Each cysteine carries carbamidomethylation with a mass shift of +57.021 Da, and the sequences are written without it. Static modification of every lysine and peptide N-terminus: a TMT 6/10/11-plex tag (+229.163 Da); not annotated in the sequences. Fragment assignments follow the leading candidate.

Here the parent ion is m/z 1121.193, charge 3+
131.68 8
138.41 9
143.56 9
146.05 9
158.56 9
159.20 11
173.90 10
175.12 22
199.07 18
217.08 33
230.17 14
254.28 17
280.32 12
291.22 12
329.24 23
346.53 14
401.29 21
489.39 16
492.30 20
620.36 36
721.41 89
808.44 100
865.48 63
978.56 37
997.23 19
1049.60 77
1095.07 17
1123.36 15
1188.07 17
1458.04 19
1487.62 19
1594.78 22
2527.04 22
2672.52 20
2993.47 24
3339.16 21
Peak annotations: 175.12 y1, 199.07 int TD-H2O, 217.08 int TD, 230.17 whole tag, 329.24 b1, 401.29 y3, 492.30 b2, 620.36 b3, 721.41 b4, 808.44 b5, 865.48 y7, 978.56 y8, 1049.60 y9
Putative peptide: VYQTSPTDEDEEDEESSAAALFTSELLR, probability 90%
Matched intensity: 61% | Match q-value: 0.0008 | Taxon: Homo sapiens | Neutral mass: 3360.557 Da | Order not fixed by the main ion series: P6-A19, F22-E25

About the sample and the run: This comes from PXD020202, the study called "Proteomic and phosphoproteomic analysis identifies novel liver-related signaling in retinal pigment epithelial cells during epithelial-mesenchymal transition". Material from Homo sapiens was analysed. Sample details: strain: hiPSC-derived retinal pigment epithelium (from IMR-90 fibroblast iPSCs); material: cells. The proteins had been digested by trypsin. Measurements were performed with Q Exactive as the instrument. These are deconvoluted peaks, so an ion of higher charge, the precursor included, can appear at its 1+ m/z.